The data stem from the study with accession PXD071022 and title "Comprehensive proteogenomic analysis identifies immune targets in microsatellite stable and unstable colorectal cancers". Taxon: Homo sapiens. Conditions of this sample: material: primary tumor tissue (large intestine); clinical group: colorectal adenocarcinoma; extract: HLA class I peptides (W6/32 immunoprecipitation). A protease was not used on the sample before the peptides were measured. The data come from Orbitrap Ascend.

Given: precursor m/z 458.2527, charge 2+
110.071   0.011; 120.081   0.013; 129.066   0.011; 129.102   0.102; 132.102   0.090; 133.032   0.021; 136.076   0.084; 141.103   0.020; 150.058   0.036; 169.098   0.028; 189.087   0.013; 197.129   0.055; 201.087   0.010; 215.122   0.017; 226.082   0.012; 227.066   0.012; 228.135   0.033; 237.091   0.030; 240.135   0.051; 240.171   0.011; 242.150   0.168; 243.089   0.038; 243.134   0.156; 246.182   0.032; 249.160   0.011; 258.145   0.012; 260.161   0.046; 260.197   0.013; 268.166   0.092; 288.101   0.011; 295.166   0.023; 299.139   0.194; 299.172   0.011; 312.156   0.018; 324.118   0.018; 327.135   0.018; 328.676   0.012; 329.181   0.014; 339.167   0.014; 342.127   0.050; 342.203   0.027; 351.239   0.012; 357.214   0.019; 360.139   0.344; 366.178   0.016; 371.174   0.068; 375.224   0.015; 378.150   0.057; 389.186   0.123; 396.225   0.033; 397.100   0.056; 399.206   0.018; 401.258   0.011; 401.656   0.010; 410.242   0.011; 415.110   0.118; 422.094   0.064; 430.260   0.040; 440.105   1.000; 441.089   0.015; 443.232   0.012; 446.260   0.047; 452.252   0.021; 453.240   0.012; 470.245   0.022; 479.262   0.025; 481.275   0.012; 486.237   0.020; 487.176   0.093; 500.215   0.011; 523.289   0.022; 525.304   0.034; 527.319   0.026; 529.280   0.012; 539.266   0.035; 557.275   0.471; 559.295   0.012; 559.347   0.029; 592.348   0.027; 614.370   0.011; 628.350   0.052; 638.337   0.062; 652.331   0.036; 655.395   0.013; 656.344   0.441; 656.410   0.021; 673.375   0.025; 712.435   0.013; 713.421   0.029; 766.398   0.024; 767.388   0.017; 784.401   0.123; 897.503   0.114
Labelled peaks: {"y1 +L": 132.102, "y2 +Q": 260.161, "y5 +PAV": 527.319, "b2 +KE": 258.145, "b3 +M": 389.186, "b4 +P": 486.237, "b5 +A": 557.275, "b6 +V": 656.344, "b6++": 328.676, "b7 +Q": 784.401, "y2-H2O": 242.150, "y2-NH3": 243.134, "y3-NH3": 342.203, "b2-H2O": 240.135, "b3-H2O": 371.174, "b5-H2O": 539.266, "b6-H2O": 638.337, "b7-H2O": 766.398, "a5": 529.280, "a6": 628.350, "PAV internal": 268.166, "AVQ internal": 299.172, "PAVQ internal": 396.225, "MPAV internal": 399.206}
Putative IDs:
1. KEMPAVQL (prob. 0.99)
PTMs: none; Elemental formula: C40H70N10O12S; Precursor error: +1.4 ppm; Explained intensity: 39%; Backbone bonds with an ion: 6 of 7; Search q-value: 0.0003; From protein: SPRY domain-containing protein 7 (SPRYD7, Q5W111); Residues: 23-30; Organism: Homo sapiens; Precursor neutral mass: 914.491 Da